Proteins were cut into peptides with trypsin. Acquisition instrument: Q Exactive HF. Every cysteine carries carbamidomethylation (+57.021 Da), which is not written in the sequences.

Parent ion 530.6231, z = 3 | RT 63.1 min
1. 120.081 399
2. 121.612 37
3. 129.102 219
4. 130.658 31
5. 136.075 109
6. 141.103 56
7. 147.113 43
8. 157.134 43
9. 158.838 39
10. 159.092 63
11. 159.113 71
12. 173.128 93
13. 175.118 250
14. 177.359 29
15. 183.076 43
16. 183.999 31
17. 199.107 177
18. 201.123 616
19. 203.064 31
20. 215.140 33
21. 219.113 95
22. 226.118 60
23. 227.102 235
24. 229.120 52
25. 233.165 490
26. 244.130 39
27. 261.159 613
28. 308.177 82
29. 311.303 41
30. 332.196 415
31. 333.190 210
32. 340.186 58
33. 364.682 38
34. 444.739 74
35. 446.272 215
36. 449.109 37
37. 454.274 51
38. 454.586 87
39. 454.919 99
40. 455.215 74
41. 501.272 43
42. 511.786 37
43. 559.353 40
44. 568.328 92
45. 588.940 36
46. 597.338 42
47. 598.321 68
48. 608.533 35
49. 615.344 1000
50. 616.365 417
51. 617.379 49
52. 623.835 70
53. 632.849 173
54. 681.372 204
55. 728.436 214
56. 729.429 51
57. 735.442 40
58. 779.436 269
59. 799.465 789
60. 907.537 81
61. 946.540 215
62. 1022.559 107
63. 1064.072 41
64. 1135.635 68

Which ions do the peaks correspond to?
[(175.12, "y1"), (333.19, "y3"), (446.27, "y4"), (559.35, "y5"), (779.44, "y7"), (907.54, "y8"), (454.27, "y8²⁺"), (1022.56, "y9"), (511.79, "y9²⁺"), (1135.64, "y10"), (568.33, "y10²⁺"), (632.85, "y11²⁺"), (681.37, "y12²⁺"), (454.59, "y12³⁺"), (229.12, "b2"), (455.22, "b4"), (623.84, "y11-H2O²⁺"), (201.12, "a2"), (340.19, "internal IPE"), (136.08, "imm Y"), (454.92, "y12³⁺ 13C")]

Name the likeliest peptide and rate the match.
DIPELDKYGIISAR (very strong)